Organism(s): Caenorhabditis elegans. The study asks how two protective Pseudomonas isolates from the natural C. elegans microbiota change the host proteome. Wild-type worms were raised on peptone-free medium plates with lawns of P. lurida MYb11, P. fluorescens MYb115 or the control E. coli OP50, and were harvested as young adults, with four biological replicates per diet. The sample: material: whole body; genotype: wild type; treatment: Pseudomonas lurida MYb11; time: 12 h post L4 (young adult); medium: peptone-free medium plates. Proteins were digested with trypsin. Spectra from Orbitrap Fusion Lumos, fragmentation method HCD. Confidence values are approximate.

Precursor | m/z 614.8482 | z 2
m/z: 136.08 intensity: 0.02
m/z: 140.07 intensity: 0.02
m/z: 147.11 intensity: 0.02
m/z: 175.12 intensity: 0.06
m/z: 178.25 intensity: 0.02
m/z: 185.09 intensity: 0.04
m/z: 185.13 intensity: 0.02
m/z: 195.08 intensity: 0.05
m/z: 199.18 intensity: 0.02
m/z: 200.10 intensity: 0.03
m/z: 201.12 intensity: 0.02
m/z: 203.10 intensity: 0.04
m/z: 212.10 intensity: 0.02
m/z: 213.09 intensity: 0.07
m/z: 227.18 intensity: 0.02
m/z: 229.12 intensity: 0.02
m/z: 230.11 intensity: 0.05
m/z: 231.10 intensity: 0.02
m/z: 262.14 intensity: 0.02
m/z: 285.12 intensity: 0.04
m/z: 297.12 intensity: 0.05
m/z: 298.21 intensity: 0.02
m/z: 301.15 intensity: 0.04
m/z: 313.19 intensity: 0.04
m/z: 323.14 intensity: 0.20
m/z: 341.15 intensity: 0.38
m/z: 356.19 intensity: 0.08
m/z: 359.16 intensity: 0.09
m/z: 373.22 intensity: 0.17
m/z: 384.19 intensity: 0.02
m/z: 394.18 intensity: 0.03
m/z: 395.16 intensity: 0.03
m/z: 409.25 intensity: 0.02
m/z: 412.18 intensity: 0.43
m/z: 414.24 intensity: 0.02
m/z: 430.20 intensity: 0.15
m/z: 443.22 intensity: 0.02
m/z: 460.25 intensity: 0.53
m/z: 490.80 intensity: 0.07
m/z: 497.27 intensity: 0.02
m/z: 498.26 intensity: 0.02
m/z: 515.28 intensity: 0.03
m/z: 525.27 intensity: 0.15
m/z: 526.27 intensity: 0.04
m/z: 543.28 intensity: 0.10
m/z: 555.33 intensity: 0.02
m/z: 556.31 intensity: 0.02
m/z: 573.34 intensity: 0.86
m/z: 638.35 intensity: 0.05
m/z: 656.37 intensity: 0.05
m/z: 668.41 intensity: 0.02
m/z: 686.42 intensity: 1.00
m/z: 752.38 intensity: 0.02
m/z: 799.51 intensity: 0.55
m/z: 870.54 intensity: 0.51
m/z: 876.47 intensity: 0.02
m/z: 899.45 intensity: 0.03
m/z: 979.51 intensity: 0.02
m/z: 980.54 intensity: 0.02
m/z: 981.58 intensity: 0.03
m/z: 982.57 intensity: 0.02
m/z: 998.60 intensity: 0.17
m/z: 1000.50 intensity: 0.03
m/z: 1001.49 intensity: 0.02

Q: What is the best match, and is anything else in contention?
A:
- ETQALILSPTR, 99%

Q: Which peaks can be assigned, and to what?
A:
  686.42 y6
  573.34 y5
  799.51 y7
  460.25 y4
  870.54 y8
  412.18 b4-H2O
  341.15 b3-H2O
  998.60 y9
  373.22 y3
  430.20 b4
  525.27 b5-H2O
  543.28 b5
  359.16 b3
  356.19 y3-NH3
  490.80 y9-H2O++
  213.09 b2-H2O
  175.12 y1
  230.11 int TQ
  638.35 b6-H2O
  656.37 b6
  185.09 int SP
  301.15 int TQA
  203.10 a2
  313.19 int QAL
  981.58 y9-NH3
  200.10 int QA
  515.28 a5
  414.24 int TQAL
  231.10 b2
  201.12 int LS
  668.41 y6-H2O
  199.18 int LI-CO
  556.31 y5-NH3
  555.33 y5-H2O
  212.10 int TQ-H2O
  227.18 int LI
  185.13 int AL
  298.21 int ALI

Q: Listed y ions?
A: y1, y3, y4, y5, y6, y7, y8 and y9.